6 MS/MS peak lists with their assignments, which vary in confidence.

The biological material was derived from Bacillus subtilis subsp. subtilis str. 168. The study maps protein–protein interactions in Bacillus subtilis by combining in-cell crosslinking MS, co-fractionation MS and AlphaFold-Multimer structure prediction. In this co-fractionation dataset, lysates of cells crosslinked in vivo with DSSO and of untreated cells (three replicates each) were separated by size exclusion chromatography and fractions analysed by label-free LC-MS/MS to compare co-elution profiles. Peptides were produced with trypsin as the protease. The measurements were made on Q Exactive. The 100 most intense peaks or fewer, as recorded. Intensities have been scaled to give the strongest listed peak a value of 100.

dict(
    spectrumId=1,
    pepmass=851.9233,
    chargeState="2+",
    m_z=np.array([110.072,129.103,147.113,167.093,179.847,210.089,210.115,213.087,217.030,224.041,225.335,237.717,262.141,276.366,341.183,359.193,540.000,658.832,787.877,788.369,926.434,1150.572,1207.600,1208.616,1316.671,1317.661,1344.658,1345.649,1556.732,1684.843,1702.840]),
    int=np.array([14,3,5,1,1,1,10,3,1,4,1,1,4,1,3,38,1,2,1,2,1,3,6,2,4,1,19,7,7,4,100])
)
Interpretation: RLFTSESVTEGHPDK, 90%
Calculated monoisotopic mass: 1701.8322 Da | Error: -0.1 ppm | Cleavages seen: 5 of 14 | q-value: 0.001
Assigned peaks:
* 110.072 = imm H
* 129.103 = y1-H2O
* 147.113 = y1
* 213.087 = int(PD)
* 262.141 = y2
* 341.183 = y3-H2O
* 359.193 = y3
* 1150.572 = b10
* 1207.600 = b11
* 1344.658 = b12
* 1556.732 = b14
* 1702.840 = precursor

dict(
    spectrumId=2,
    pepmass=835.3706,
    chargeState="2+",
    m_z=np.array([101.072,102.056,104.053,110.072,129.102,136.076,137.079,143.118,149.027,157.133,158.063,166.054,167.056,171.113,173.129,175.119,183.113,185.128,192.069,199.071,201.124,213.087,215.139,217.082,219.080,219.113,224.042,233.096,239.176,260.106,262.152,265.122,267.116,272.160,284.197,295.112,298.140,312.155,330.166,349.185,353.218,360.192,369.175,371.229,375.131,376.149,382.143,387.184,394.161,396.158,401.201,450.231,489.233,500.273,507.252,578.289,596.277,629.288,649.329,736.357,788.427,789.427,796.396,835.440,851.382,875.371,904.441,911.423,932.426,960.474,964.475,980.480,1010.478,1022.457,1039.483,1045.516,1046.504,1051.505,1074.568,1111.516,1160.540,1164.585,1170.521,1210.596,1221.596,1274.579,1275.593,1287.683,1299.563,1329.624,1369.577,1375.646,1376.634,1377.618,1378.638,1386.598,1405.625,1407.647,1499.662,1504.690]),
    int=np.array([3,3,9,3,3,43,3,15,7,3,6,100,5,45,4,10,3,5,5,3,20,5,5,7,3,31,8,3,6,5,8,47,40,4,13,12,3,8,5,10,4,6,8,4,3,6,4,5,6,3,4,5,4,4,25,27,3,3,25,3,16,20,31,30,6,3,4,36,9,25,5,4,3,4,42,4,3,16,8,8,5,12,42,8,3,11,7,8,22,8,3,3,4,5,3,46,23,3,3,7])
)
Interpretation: YMTGQTLHIDGGMVM[+15.9949], 99%
Calculated monoisotopic mass: 1668.7310 Da | Error: -2.6 ppm | Cleavages seen: 9 of 14 | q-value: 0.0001
Assigned peaks:
* 101.072 = imm Q
* 102.056 = y1-CH4SO
* 104.053 = imm M
* 110.072 = imm H
* 136.076 = imm Y
* 137.079 = imm Y iso1
* 166.054 = y1
* 167.056 = y1 iso1
* 201.124 = y2-CH4SO
* 265.122 = y2
* 267.116 = a2
* 295.112 = b2
* 396.158 = b3
* 629.288 = b12-NH3^2
* 875.371 = y8
* 904.441 = a8
* 932.426 = b8
* 1045.516 = b9
* 1160.540 = b10
* 1210.596 = y12-CH4SO
* 1274.579 = b12
* 1275.593 = b12 iso1
* 1375.646 = y13
* 1405.625 = b13
* 1504.690 = b14

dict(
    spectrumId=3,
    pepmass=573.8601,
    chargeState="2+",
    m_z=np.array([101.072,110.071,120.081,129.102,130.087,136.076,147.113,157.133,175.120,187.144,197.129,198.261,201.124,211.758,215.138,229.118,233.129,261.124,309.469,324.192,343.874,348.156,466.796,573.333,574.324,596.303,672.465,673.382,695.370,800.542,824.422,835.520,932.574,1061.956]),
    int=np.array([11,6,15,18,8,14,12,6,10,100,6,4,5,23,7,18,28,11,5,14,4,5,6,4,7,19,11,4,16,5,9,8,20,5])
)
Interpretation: TIPYSLLVLK, 90%
Calculated monoisotopic mass: 1145.7060 Da | Error: -0.3 ppm | Cleavages seen: 4 of 9 | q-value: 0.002
Assigned peaks:
* 129.102 = y1-H2O
* 130.087 = y1-NH3
* 136.076 = imm Y
* 147.113 = y1
* 187.144 = a2
* 197.129 = b2-H2O
* 201.124 = int(SL)
* 215.138 = b2
* 233.129 = int(PY-CO)
* 261.124 = int(PY)
* 348.156 = int(PYS)
* 466.796 = y8^2
* 574.324 = int(PYSLL)
* 672.465 = y6
* 835.520 = y7
* 932.574 = y8

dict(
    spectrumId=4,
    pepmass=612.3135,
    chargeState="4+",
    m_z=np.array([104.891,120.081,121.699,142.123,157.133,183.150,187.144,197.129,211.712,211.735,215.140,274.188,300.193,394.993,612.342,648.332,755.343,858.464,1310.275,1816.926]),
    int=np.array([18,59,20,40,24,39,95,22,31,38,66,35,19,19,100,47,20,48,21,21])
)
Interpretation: VPSVSETNHGDQNQHDSIKIIK, 60%
Assigned peaks:
* 187.144 = y3^2
* 197.129 = b2

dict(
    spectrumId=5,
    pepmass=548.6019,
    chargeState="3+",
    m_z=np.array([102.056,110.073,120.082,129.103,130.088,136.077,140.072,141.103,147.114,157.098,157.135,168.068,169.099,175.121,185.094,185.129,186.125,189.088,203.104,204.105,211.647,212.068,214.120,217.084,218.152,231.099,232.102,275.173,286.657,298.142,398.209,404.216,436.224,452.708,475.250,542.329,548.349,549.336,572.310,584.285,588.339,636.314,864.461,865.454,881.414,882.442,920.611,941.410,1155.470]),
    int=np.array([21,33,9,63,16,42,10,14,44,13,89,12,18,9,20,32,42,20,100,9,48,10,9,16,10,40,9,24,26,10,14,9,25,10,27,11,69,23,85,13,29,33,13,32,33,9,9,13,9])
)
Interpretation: ALEYHDETLPAEGAK, 99%
Calculated monoisotopic mass: 1642.7839 Da | Error: +0.0 ppm | Cleavages seen: 8 of 14 | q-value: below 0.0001
Assigned peaks:
* 102.056 = imm E
* 110.073 = imm H
* 129.103 = y1-H2O
* 130.088 = y1-NH3
* 136.077 = imm Y
* 147.114 = y1
* 157.135 = a2
* 185.129 = b2
* 218.152 = y2
* 275.173 = y3
* 286.657 = y6^2
* 298.142 = int(PAE)
* 404.216 = y4
* 475.250 = y5
* 572.310 = y6
* 584.285 = y11^2
* 941.410 = b8-H2O

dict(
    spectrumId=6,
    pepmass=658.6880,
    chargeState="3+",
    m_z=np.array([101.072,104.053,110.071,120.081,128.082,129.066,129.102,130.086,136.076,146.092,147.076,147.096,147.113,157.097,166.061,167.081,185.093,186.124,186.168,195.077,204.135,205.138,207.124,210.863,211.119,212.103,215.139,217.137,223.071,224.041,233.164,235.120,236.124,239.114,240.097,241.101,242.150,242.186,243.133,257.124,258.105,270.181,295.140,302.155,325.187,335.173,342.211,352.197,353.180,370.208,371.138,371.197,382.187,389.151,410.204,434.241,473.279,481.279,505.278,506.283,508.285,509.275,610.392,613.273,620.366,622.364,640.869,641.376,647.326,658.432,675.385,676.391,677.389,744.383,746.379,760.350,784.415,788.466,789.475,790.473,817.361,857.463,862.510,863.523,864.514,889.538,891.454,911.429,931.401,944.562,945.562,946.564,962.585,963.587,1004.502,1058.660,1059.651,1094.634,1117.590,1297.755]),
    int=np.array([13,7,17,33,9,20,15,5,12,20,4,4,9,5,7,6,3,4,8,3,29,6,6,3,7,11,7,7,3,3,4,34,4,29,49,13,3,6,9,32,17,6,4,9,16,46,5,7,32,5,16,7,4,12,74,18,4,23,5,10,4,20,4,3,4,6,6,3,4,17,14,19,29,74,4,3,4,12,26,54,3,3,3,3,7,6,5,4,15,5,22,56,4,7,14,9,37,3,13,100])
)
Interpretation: KIIDAGDAYGLIPC[+71.0371]GLGAR, 90%
Assigned peaks:
* 136.076 = imm Y
* 242.186 = b2
* 473.279 = y5
* 647.326 = y6
* 744.383 = y7
* 784.415 = b8
* 857.463 = y8
* 891.454 = b18-H2O^2
* 1004.502 = b10
* 1117.590 = b11